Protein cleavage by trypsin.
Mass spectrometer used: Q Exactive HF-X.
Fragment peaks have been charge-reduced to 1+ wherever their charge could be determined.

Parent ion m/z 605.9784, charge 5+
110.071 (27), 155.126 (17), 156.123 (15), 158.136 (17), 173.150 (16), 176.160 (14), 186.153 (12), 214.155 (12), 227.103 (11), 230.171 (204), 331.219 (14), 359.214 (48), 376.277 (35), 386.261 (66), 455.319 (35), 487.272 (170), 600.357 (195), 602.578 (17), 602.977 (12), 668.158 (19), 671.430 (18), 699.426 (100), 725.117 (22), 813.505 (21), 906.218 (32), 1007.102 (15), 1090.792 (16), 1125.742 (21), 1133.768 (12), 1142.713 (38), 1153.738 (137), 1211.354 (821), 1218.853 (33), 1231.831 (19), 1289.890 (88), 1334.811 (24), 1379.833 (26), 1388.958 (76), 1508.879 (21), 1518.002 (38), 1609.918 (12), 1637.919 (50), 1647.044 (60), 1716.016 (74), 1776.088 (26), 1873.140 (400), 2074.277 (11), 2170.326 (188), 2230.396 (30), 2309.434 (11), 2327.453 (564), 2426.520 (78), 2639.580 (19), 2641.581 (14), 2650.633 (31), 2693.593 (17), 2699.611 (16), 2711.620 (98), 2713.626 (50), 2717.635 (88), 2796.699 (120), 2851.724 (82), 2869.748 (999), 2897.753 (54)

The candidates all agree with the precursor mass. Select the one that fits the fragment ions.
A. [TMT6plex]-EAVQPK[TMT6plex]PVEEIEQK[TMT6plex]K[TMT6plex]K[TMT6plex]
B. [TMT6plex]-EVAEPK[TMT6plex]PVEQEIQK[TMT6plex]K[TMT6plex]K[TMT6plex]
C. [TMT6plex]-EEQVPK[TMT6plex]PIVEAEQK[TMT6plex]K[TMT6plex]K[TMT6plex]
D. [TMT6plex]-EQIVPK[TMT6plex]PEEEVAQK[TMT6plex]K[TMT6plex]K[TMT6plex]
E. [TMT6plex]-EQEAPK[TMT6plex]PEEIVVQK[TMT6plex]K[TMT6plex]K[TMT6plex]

(D)
Matched b and y fragment ions: 5 for A, 5 for B, 7 for C, 20 for D and 6 for E.

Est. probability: 99%
Fragment assignments: y1 = 376.277, y3 = 1090.792, y4 = 1218.853, y5 = 1289.890, y6 = 1388.958, y7 = 1518.002, y8 = 1647.044, y9 = 1776.088, y10 = 1873.140, y11 = 2230.396, y12 = 2327.453, y13 = 2426.520, b1 = 359.214, b2 = 487.272, b3 = 600.357, b4 = 699.426, b6 = 1153.738, b8 = 1379.833, b9 = 1508.879, b10 = 1637.919, y12-H2O = 2309.434, a1 = 331.219, a4 = 671.430, a6 = 1125.742, a10 = 1609.918, p-NH3^5+ = 602.578, int. PE = 227.103, int. PK[TMT6plex] = 455.319, cleaved tag = 230.171